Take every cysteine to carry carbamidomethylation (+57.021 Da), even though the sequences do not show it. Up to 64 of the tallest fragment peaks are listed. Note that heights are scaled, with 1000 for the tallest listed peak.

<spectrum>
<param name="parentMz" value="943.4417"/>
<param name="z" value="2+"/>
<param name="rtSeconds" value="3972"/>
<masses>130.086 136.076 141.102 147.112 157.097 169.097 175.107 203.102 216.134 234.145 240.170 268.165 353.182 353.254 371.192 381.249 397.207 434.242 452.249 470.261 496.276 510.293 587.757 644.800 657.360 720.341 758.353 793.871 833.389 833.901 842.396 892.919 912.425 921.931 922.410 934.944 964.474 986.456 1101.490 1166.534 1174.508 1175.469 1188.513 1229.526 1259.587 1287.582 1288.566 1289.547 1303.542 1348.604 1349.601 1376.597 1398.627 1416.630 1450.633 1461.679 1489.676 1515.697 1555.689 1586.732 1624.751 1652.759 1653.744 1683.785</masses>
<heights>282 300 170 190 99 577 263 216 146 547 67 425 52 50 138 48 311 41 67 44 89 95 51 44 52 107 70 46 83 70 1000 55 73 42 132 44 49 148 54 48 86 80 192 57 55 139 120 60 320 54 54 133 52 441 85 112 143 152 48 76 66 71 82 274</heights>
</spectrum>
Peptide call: TTPAVLDSDGSYFLYSK with a sodium ion in place of a proton (+21.982 Da) (unlocalised)
Certainty: high, 90%
Annotated peaks:
- 842.396: y15²⁺
- 169.097: int. PA
- 234.145: y2
- 1416.630: y12
- 268.165: int. PAV
- 1303.542: y11
- 397.207: y3
- 136.076: imm Y
- 130.086: y1-NH3
- 1683.785: y15
- 175.107: a2
- 203.102: b2
- 147.112: y1
- 141.102: int. PA-CO
- 1515.697: y13
- 216.134: y2-H2O
- 1489.676: b14
- 371.192: b4
- 1376.597: b13
- 922.410: b9
- 1461.679: a14
- 510.293: y4
- 833.389: y15-H2O²⁺
- 1586.732: y14
- 758.353: y13²⁺
- 452.249: b5-H2O
- 1229.526: b12
- 892.919: y16²⁺
- 1348.604: a13
- 1349.601: a13 13C
- 353.182: b4-H2O
- 1398.627: y12-H2O
- 657.360: y5
- 964.474: y8
- 381.249: int. PAVL
- 1166.534: y10
- 793.871: y14²⁺
- 470.261: b5

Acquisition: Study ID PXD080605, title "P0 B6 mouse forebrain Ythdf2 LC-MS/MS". The study identifies proteins that interact with the m6A reader Ythdf2 in newborn (P0) mouse forebrain, and asks how m6A loss changes these interactions. Forebrain lysates from Mettl14 Nestin-Cre conditional knockout and wild-type mice were immunoprecipitated with an anti-Ythdf2 antibody or with control IgG, and the bound proteins were analysed by LC-MS/MS. Sample conditions: organism: Mus musculus; strain: C57BL/6; material: forebrain; time: postnatal day 0; genotype: wild type; treatment: IgG control pull-down; extract: co-immunoprecipitation, in-gel digest. The proteins were cleaved with trypsin. The spectra come from Q Exactive Plus, and fragmentation was by HCD.